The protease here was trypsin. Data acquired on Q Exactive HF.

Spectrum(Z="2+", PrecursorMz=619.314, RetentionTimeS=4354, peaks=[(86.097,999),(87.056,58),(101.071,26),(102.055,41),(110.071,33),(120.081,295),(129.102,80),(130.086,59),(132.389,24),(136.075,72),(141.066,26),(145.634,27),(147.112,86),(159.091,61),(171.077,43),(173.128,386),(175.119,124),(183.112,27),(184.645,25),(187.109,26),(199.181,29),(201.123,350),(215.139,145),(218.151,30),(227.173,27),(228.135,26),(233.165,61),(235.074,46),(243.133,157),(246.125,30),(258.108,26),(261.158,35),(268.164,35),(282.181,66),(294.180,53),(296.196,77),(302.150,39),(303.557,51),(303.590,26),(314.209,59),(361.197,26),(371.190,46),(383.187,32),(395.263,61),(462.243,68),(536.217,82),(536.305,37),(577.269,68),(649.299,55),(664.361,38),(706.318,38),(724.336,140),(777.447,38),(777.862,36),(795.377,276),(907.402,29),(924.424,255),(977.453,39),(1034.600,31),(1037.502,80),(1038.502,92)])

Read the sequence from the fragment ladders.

The neutral mass is 1236.613 Da for the 2+ precursor at m/z 619.314.

y ions, from the C-terminus, starting at water plus a proton (19.018):
y1 175.119: +156.101 = R
y2 361.197: +186.078 = W
y3 462.243: +101.046 = T
y4 577.269: +115.026 = D
y5 724.336: +147.067 = F
y6 795.377: +71.041 = A
y7 924.424: +129.047 = E
y8 1037.502: +113.078 = L/I
Subtracting the last y ion from MH+: 200.12 = a mass that would fit L/I + S, or T + V

In the b series, reading runs from the N-terminus and begins at a proton (1.007):
b2 201.123: +200.116 = a mass that would fit L/I + S, or T + V
b3 314.209: +113.086 = L/I

Combined: {200.116}LEAFDTWR. These steps give only the mass of each gap. Leu and Ile weigh the same, so both are written L.

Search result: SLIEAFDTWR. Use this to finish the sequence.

- SL: calculated 200.116, observed 200.116
The peptide's calculated mass is 1236.614 Da.

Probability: 0.99
Peak annotations:
86.097	L/I immonium
102.055	E immonium
120.081	F immonium
159.091	W immonium
173.128	a2
175.119	y1
183.112	b2-H2O
199.181	int. LI-CO
201.123	b2
215.139	int. IE-CO
227.173	int. LI
243.133	int. IE
296.196	b3-H2O
314.209	b3
361.197	y2
462.243	y3
577.269	y4
706.318	y5-H2O
724.336	y5
795.377	y6
907.402	y7-NH3
924.424	y7
1037.502	y8
1038.502	y8 iso1